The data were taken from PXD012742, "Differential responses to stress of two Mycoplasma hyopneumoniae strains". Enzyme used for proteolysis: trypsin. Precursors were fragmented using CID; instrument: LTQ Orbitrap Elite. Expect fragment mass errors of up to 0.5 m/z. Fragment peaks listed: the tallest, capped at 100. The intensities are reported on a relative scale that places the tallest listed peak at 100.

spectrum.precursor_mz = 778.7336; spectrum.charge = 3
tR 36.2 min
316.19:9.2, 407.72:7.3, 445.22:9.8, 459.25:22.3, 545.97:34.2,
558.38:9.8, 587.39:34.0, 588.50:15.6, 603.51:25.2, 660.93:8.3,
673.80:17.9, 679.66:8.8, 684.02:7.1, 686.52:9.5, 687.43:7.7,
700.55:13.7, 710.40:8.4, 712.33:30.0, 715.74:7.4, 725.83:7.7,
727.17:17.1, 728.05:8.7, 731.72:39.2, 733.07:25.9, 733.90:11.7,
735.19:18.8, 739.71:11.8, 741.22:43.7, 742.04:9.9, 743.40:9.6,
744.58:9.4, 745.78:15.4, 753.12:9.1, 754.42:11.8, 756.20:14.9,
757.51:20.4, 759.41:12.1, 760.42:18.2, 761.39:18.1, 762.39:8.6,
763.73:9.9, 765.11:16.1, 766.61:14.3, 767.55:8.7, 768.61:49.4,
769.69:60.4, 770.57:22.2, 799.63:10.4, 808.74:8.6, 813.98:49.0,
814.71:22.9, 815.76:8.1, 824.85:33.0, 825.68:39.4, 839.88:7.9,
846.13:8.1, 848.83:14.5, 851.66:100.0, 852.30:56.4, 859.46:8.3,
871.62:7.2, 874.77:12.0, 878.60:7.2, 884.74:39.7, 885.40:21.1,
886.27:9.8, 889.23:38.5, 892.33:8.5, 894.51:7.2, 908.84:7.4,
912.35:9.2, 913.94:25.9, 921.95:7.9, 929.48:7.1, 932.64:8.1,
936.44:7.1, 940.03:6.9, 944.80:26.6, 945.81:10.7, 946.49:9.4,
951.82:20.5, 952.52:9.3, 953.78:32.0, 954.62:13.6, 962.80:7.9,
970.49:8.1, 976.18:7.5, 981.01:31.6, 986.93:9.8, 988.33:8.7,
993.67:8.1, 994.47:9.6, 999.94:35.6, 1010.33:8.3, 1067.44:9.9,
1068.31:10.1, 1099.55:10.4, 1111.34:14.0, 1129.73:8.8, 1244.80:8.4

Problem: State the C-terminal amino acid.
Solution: Arginine (R)

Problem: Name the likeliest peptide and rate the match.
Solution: ISDIEKLSQDDFENIKNLGR
Est. probability: 99%

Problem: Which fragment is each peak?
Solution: b3 at 316.19, y7++ at 407.72, y4 at 459.25, y9++ at 545.97, b5 at 558.38, y5 at 587.39, y5 isotope at 588.50, y10++ at 603.51, y11++ at 660.93, b6 at 686.52, y6 at 700.55, y18+++ at 712.33, y19+++ at 741.22, y13++ at 768.61, b7 at 799.63, y14++ at 824.85, b15++ at 874.77, y15++ at 889.23, b16-H2O++ at 929.48, y16++ at 953.78, y17++ at 1010.33, y19++ at 1111.34, b10 at 1129.73

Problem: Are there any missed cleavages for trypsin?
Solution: Cleavage did not occur after K6 and K16; the total is 2.

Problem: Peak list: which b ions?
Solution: b3, b5, b6, b7, b10 and b15.